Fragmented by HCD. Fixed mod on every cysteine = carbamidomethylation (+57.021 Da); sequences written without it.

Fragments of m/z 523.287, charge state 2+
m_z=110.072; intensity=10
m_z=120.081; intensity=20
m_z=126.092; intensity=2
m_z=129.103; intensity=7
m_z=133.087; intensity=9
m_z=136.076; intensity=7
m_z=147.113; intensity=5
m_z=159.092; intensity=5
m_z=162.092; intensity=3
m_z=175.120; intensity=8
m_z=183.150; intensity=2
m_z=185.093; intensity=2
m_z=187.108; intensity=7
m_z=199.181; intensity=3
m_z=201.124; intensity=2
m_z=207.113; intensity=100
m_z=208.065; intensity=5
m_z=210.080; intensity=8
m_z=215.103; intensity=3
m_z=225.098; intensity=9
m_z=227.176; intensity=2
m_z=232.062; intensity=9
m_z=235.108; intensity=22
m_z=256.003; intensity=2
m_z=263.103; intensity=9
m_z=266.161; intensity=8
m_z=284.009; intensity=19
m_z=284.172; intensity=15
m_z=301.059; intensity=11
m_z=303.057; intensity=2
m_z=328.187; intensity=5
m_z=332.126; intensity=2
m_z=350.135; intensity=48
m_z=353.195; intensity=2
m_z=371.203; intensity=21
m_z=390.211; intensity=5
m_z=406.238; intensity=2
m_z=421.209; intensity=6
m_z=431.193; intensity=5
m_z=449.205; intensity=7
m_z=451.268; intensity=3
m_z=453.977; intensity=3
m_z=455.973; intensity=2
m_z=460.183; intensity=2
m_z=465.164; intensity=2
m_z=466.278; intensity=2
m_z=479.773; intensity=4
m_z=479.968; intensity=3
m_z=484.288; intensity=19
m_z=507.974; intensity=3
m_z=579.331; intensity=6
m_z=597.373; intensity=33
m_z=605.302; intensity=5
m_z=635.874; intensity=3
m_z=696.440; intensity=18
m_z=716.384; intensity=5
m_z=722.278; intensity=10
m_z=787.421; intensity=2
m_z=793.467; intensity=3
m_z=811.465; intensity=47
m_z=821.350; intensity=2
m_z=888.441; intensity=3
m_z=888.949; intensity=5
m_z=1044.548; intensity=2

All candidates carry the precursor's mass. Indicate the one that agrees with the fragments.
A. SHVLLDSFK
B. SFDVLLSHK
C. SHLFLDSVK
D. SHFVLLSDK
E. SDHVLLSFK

B.

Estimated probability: 99%
Explained peaks: 110.072 [imm(H)] | 120.081 [imm(F)] | 129.103 [y1-H2O] | 147.113 [y1] | 187.108 [int(DV-CO)] | 199.181 [int(LL-CO)] | 201.124 [int(LS)] | 207.113 [a2] | 215.103 [int(DV)] | 225.098 [int(SH)] | 227.176 [int(LL)] | 235.108 [b2] | 263.103 [int(FD)] | 266.161 [y2-H2O] | 284.172 [y2] | 328.187 [int(DVL)] | 332.126 [b3-H2O] | 350.135 [b3] | 353.195 [y3-H2O] | 371.203 [y3] | 406.238 [y7²⁺] | 421.209 [a4] | 431.193 [b4-H2O] | 449.205 [b4] | 451.268 [int(LLSH)] | 466.278 [y4-H2O] | 479.773 [y8²⁺] | 484.288 [y4] | 597.373 [y5] | 696.440 [y6] | 811.465 [y7]